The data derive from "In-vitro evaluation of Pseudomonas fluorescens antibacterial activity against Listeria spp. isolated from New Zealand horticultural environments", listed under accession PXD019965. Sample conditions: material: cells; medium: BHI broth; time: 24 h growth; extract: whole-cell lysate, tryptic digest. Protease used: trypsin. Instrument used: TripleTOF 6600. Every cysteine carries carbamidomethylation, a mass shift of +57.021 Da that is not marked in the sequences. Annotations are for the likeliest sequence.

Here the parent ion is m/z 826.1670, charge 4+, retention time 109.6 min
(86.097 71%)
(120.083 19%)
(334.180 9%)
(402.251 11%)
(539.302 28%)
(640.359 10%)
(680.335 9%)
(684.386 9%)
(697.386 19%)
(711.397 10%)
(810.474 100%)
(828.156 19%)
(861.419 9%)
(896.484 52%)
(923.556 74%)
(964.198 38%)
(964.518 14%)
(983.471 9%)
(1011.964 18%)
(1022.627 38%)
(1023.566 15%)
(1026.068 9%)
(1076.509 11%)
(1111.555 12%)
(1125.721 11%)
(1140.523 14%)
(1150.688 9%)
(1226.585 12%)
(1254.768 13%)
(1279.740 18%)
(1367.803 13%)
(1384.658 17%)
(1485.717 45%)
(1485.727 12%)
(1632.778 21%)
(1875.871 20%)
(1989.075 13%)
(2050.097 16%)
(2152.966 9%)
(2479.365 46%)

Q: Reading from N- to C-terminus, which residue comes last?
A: Arginine, written R.

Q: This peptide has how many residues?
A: 31 residues in total.

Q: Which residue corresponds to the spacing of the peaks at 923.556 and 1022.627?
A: The match is valine (V): gap 99.071, residue mass 99.068.

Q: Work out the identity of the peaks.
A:
  810.474 b8+
  923.556 b9+
  86.097 imm L/I
  896.484 y9+
  1485.717 y15+
  1022.627 b10+
  539.302 y5+
  1632.778 y16+
  1875.871 y18+
  120.083 imm F
  1011.964 y19++
  1279.740 b12+
  1384.658 y14+
  1140.523 y21++
  1226.585 y12+
  1111.555 y11+
  402.251 y4+
  1076.509 y20++
  640.359 b6+
  711.397 b7+
  1150.688 b11+

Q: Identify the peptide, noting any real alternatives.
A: LLGIDQAVLVQEFDQFTGTDSQGSNVHGLGR (99%)

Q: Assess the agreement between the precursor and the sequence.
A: Since the calculated m/z is 826.1666, the error works out to +0.4 ppm.